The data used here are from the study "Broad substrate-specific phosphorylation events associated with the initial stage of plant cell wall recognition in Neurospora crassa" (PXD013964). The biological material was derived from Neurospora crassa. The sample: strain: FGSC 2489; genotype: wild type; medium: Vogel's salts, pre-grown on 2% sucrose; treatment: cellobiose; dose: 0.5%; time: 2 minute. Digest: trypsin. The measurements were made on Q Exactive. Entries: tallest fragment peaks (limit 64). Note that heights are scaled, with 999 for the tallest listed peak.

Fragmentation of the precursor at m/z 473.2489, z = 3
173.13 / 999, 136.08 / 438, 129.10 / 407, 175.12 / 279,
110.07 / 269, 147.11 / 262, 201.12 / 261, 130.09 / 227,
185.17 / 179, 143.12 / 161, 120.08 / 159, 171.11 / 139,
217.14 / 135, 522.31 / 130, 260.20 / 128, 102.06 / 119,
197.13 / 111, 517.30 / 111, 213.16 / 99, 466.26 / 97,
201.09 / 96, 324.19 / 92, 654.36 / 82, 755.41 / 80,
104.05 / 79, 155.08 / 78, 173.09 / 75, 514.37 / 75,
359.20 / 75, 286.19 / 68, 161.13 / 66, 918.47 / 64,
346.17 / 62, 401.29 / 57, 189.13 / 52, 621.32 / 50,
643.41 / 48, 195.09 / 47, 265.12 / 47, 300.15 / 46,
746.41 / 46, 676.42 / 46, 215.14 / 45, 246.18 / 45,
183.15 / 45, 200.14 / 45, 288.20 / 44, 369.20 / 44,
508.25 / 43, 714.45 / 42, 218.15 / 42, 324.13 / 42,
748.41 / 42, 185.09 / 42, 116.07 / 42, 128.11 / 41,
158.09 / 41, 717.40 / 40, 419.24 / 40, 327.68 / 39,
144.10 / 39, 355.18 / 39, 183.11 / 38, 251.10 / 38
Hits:
* SLVAEYTHGELAK | secure
Bond coverage: 7 of 12
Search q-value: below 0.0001
Protein's organism: Neurospora crassa
Measured neutral mass: 1416.725 Da
Residues the ladder does not order: S1-L2, V3-E5, G9-L11
Explained peaks: imm(E) = 102.06, imm(H) = 110.07, y1-H2O = 129.10, y1-NH3 = 130.09, imm(Y) = 136.08, internal VA-CO = 143.12, y1 = 147.11, internal VA = 171.11, internal AE-CO = 173.09, a2 = 173.13, b2-H2O = 183.11, internal LV-CO = 185.17, internal HG = 195.09, y2-H2O = 200.14, internal AE = 201.09, b2 = 201.12, internal LV = 213.16, y2 = 218.15, internal YT = 265.12, internal VAE = 300.15, internal HGE = 324.13, y6++ = 327.68, y7-H2O++ = 369.20, y5 = 517.30, y6 = 654.36, y7 = 755.41, y8 = 918.47